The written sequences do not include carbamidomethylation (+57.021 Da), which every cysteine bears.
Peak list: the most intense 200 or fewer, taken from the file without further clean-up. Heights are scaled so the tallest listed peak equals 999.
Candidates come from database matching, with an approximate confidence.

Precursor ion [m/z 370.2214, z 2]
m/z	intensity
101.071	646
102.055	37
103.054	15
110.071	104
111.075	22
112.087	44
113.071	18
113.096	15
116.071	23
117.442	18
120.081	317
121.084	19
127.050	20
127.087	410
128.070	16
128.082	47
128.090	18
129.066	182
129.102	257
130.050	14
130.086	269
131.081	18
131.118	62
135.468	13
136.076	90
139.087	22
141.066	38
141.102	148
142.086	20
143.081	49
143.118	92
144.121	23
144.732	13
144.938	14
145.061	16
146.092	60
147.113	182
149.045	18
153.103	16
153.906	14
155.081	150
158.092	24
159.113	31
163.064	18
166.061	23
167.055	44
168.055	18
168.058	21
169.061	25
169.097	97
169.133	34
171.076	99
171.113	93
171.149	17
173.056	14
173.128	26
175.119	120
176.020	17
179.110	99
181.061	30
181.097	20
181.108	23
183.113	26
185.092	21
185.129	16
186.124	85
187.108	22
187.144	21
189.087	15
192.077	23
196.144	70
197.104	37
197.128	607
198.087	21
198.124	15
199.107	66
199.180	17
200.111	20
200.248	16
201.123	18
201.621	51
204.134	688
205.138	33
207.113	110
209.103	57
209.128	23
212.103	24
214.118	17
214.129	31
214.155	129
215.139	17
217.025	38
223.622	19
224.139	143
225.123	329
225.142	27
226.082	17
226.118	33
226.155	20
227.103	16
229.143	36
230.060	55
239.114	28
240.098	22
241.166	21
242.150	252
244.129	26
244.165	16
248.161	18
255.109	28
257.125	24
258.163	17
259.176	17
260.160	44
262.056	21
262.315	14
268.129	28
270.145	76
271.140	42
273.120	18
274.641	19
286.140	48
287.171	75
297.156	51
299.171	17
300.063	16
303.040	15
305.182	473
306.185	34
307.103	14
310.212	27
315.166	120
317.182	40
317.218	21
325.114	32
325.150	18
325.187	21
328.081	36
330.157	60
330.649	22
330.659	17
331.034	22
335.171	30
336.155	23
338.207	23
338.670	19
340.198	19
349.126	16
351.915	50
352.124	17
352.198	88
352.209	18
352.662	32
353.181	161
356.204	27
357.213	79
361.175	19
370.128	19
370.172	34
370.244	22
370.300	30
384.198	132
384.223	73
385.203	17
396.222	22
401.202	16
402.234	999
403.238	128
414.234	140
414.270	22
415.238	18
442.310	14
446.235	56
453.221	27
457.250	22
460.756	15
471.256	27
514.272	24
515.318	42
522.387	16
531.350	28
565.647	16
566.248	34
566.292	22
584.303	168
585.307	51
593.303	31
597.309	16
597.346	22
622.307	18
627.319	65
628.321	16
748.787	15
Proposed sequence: (-17.03)-QLIPTGK
Assignment confidence: 95%
Modifications: cyclisation to pyroglutamate on the N-terminus | Mass error: +0.9 ppm | Intensity explained: 42% | Bond coverage: 5 of 6 | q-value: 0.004 | Precursor neutral mass: 738.428 Da
Interpreted peaks: 101.071 = Q immonium; 129.102 = y1-H2O; 130.086 = y1-NH3; 147.113 = y1; 186.124 = y2-H2O; 187.108 = y2-NH3; 197.128 = a2; 201.621 = y4^2; 204.134 = y2; 205.138 = y2 13C; 207.113 = b2-H2O; 225.123 = b2; 258.163 = y5^2; 287.171 = y3-H2O; 305.182 = y3; 306.185 = y3 13C; 310.212 = a3; 338.207 = b3; 384.223 = y4-H2O; 402.234 = y4; 403.238 = y4 13C; 515.318 = y5

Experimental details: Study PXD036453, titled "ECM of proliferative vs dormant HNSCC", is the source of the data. Organisms in this study: Homo sapiens and Mus musculus. The digest was prepared with trypsin. Instrument of acquisition: LTQ Orbitrap Velos.